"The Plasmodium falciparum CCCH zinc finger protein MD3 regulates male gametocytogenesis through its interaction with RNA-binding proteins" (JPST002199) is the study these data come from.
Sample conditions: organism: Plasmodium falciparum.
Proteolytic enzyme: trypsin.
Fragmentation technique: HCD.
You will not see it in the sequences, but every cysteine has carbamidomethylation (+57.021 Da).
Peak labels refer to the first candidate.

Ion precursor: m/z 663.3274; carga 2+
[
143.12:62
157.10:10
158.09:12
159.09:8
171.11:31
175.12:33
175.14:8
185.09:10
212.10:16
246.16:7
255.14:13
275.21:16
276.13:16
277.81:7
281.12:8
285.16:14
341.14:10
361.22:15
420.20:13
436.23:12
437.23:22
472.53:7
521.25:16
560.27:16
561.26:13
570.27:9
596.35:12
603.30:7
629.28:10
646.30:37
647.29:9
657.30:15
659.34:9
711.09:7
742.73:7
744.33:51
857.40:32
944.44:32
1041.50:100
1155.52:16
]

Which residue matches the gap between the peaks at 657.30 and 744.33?
Difference 87.03, in line with serine (S) (residue mass 87.03).

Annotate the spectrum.
175.12 = y(1) +R; 570.27 = y(4) +TMY; 657.30 = y(5) +S; 744.33 = y(6) +S; 944.44 = y(8) +SI; 1041.50 = y(9) +P; 521.25 = y(9)++; 1155.52 = y(10) +N; 171.11 = b(2) +AV; 285.16 = b(3) +N; 158.09 = y(1)-NH3; 420.20 = y(7)-H2O++; 143.12 = a(2); 157.10 = int. PS-CO; 185.09 = int. PS; 212.10 = int. NP

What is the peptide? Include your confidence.
1. AVNPSISSTMYR (prob. 0.99)

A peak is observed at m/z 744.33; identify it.
m/z 744.33: y(6), the last 6 residues (SSTMYR), charge 1+.

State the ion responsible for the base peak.
The ion observed at m/z 1041.50 is y(9). It represents the last 9 residues (PSISSTMYR), charge 1+.

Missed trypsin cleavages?
No missed sites.

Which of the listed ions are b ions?
b2 and b3.